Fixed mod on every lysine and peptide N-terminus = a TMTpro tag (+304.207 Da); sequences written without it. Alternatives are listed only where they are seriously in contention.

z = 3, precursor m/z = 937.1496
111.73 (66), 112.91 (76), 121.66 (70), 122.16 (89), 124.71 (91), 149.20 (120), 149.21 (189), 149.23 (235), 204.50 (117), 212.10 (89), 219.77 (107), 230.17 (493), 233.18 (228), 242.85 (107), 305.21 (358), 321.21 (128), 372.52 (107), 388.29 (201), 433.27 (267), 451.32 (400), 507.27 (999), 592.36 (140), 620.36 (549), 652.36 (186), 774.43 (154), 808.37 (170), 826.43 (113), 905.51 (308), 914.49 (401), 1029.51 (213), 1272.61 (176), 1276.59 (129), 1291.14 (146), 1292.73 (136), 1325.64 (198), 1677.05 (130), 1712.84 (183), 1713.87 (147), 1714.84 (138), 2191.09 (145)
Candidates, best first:
1. SDLPGSEKDNEDGSTW(diox)K	0.85
Chemical formula: C101[13C]21H192N24[15N]6O44
Theoretical neutral mass: 2808.4235 Da
Error: +1.2 ppm
Intensity explained: 44%
Bonds covered: 8 of 16
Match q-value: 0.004
Source protein: Na(+)/H(+) exchange regulatory cofactor NHE-RF2 (Nherf2, Q9JHL1)
Organism: Mus musculus
Neutral mass: 2808.427 Da
Assigned peaks:
- 305.21: cleaved tag
- 451.32: y1
- 507.27: b2
- 592.36: a3
- 620.36: b3
- 652.36: y2-NH3
- 774.43: b5
- 826.43: b10^2
- 914.49: y5
- 1029.51: y6
- 1272.61: y8

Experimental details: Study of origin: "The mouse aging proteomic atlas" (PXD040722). Species of origin: Mus musculus. Recorded for this sample: strain: C57BL/6J; genotype: wild type; mixed in run: ages 6, 15, 24 and 30 months. For digestion, trypsin was used. Instrument for these spectra: Orbitrap Fusion Lumos.